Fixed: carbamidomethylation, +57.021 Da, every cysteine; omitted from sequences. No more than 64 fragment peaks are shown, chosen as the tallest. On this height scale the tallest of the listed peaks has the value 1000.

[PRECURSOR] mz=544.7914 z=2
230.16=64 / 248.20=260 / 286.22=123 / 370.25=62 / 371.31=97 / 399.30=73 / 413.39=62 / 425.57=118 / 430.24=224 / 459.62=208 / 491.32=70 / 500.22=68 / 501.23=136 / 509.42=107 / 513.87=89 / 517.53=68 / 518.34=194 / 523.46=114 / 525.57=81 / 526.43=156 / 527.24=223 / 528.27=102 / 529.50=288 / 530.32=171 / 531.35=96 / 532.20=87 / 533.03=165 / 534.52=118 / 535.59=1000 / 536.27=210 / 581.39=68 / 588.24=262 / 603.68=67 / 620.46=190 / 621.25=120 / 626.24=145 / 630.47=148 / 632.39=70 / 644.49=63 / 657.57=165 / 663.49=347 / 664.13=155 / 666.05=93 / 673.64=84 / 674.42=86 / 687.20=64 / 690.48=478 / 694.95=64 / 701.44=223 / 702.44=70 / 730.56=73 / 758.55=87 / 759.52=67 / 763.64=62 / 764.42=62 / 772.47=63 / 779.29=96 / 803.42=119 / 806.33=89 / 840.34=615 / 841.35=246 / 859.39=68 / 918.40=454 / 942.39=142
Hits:
1) AVDICAQALK (prob. 99%)
Modifications: only the fixed ones; Error: -1.2 ppm; Explained intensity: 28%; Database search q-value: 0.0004; Precursor neutral mass: 1087.568 Da; Order not shown by the fragments: C5-A6, A8-L9
Fragment matches:
286.22: b3
371.31: a4
399.30: b4
509.42: y9²⁺
535.59: precursor-H2O²⁺
630.47: b6
690.48: y6
758.55: b7
803.42: y7
918.40: y8
942.39: b9

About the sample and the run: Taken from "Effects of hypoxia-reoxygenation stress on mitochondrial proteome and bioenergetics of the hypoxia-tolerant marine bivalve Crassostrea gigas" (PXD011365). Taxon: Magallana gigas. Recorded for this sample: material: gill mitochondria; extract: phosphoprotein-enriched mitochondrial proteins. Digestion: trypsin. Precursors were fragmented using CID. Fragment m/z values are accurate only to about 0.5.